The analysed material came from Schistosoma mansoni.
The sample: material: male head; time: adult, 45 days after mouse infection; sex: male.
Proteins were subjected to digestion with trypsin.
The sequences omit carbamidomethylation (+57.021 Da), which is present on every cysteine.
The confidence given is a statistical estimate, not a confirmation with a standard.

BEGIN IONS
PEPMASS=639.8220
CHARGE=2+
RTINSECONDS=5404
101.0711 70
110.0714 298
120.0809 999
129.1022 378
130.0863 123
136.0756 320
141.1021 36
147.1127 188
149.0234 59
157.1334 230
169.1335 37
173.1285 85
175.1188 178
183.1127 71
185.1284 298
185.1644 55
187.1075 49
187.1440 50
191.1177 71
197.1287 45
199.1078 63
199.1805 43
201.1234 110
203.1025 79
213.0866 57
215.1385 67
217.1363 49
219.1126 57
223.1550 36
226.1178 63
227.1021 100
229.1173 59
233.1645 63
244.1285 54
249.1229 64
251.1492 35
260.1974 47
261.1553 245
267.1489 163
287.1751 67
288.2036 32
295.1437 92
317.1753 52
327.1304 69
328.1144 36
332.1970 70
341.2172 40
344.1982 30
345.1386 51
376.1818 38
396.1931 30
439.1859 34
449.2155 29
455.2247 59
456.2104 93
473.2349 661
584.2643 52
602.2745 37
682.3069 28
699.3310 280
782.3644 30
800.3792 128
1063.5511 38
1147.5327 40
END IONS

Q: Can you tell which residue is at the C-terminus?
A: Lysine, symbol K.

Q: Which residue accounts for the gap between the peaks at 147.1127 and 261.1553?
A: gap=114.0426; residue=asparagine (N); residue mass=114.0429

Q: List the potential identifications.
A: IAFFTPEPDNK 99%

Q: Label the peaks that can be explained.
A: 120.08 [F immonium]; 473.23 [y4]; 129.10 [y1-H2O]; 185.13 [b2]; 699.33 [y6]; 261.16 [y2]; 157.13 [a2]; 147.11 [y1]; 267.15 [internal-FF-CO]; 800.38 [y7]; 130.09 [y1-NH3]; 227.10 [internal-PE]; 456.21 [y4-NH3]; 295.14 [internal-FF]; 191.12 [internal-AF-CO]; 332.20 [b3]; 327.13 [internal-PDN]; 249.12 [internal-FT]; 199.11 [internal-TP]; 455.22 [y4-H2O]; 213.09 [internal-PD]; 219.11 [internal-AF]; 244.13 [y2-NH3]; 584.26 [y5-H2O]; 1147.53 [y10-H2O]; 376.18 [y3]; 602.27 [y5]; 782.36 [y7-H2O]; 396.19 [internal-FFT]; 682.31 [y6-NH3]

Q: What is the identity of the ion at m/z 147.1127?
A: Ion: y1. m/z: 147.1127. Corresponds to the last residue (K), charge 1+.

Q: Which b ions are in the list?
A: b2 and b3.

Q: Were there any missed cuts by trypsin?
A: None present.